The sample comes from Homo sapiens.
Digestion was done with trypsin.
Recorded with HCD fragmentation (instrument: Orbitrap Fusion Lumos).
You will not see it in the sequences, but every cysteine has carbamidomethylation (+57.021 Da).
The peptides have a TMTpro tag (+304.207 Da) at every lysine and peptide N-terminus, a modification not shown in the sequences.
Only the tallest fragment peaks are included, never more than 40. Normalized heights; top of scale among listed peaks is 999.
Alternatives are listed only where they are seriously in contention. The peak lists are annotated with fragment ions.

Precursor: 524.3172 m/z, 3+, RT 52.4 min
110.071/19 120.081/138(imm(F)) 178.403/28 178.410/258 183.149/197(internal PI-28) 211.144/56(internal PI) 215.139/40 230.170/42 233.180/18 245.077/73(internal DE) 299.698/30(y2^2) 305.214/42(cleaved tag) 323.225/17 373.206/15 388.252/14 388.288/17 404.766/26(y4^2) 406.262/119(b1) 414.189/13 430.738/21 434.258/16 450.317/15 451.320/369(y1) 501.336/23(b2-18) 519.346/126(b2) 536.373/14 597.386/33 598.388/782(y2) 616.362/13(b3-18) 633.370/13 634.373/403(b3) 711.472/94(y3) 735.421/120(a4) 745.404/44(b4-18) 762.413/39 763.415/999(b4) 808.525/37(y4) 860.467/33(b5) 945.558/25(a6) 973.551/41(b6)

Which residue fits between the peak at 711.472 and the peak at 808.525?
The observed gap, 97.053, agrees with the residue mass of proline (P), 97.053.

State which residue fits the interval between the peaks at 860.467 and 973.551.
A residue mass of 113.084, that of leucine or isoleucine (L/I), matches the observed gap of 113.084.

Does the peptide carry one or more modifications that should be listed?
No modification to report.

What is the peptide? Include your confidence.
* TIDEPIFK [0.99]

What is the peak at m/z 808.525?
m/z 808.525 represents y4, namely the last 4 residues (PIFK), charge 1+.

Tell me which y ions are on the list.
y1, y2, y3 and y4.